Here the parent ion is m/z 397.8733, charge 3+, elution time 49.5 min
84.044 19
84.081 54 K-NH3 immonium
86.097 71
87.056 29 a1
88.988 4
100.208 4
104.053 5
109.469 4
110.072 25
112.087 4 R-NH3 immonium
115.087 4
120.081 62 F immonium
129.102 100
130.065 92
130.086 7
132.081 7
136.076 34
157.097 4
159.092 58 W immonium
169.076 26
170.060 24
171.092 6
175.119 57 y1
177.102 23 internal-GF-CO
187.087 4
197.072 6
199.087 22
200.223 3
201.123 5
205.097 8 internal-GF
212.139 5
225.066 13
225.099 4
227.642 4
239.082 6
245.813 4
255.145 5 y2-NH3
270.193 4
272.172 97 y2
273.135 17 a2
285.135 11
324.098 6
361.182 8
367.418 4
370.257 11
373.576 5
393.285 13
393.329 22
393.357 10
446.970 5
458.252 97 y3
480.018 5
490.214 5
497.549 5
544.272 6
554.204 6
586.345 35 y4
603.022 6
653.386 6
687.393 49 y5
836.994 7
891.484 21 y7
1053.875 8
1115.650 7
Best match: NWGFTKWPR
Estimated probability: 0.99
Other possibilities: none
PTMs: none; Calculated mass: 1190.5985 Da; Precursor mass error: -0.4 ppm; Explained intensity: 48%; Backbone bonds with an ion: 6 of 8; Protein match: 60S ribosomal protein L10, putative (G4M0K4); Taxon: Schistosoma mansoni; Observed mass: 1190.598 Da

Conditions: Organism(s): Schistosoma mansoni. The sample: material: esophageal fragment; time: adult, 45 days after mouse infection. Digestion enzyme: trypsin.